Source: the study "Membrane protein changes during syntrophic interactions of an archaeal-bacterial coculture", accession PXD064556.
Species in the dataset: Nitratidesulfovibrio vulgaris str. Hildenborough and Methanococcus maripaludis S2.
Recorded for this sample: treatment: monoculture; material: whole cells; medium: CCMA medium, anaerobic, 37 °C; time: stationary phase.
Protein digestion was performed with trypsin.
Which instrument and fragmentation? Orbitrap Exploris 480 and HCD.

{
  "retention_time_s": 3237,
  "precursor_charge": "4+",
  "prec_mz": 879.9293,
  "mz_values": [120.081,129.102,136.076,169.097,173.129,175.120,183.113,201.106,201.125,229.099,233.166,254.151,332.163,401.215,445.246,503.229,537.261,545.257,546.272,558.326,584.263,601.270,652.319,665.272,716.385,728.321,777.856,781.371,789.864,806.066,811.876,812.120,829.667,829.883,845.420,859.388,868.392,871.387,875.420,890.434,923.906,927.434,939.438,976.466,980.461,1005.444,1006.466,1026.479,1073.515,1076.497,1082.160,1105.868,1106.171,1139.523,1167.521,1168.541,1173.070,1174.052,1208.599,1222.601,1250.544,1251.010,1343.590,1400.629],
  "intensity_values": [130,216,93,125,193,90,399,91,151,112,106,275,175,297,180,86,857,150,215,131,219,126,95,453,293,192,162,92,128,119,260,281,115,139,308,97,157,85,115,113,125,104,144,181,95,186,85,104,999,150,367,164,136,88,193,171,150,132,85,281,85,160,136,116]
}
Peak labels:
y11: 1073.515
y11(2+): 537.261
b5: 665.272
y9: 845.420
y8: 716.385
b21(2+): 1222.601
internal GVP: 254.151
y1-H2O: 129.102
y6: 546.272
b8: 1005.444
y10: 976.466
internal PFS: 332.163
b20(2+): 1173.070
y14-NH3: 1343.590
F immonium: 120.081
b13(2+): 789.864
y15-NH3: 1400.629
precursor-H2O(4+): 875.420
b7: 890.434
internal PM: 229.099
b15(2+): 927.434
internal PM-CO: 201.106
b8(2+): 503.229
Ranked matches:
1. [Acetyl]-M[Oxidation]FGRDPKDPFSEIFKVFGMGVPMEGLGGPMGK | very likely, 85%
Modified residues: acetylation on the N-terminus and oxidation on M1 | Molecular formula: C159H242N38O44S4 | Calculated monoisotopic mass: 3515.6750 Da | Intensity explained: 47% | Organism: Methanococcus maripaludis | Order not fixed by the main ion series: M1-D5, P6-K7, P9-I13, F14-K15, V16-G20, G25-L26, G27-K32